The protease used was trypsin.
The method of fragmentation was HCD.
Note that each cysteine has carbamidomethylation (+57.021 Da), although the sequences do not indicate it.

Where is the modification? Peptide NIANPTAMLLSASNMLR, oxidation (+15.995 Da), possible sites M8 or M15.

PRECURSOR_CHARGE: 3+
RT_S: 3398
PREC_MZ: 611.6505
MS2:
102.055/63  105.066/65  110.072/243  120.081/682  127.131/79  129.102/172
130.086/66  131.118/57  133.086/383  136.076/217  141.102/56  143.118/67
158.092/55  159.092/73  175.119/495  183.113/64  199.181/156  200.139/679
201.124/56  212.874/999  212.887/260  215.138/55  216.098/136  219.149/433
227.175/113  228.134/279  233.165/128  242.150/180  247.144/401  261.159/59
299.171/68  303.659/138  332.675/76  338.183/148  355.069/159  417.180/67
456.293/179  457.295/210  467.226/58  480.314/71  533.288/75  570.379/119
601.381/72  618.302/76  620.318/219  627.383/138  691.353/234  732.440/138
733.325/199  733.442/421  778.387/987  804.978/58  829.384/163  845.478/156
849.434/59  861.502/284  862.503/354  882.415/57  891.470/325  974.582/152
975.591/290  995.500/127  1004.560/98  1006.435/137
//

What is seen for y6 at 691.353, y7 at 778.387 and y8 at 891.470 fits M8 and does not fit M15. M8 is the modified position, so the peptide reads NIANPTAM(+15.99)LLSASNMLR.

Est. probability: 0.99
Assigned peaks:
y1 +R: 175.12
y4 +NML: 533.29
y5 +S: 620.32
y6 +A: 691.35
y7 +S: 778.39
y8 +L: 891.47
y9 +L: 1004.56
b2 +NI: 228.13
b3 +A: 299.17
b8: 829.38
y1-NH3: 158.09
a2: 200.14
PTAM(+15.99) internal: 417.18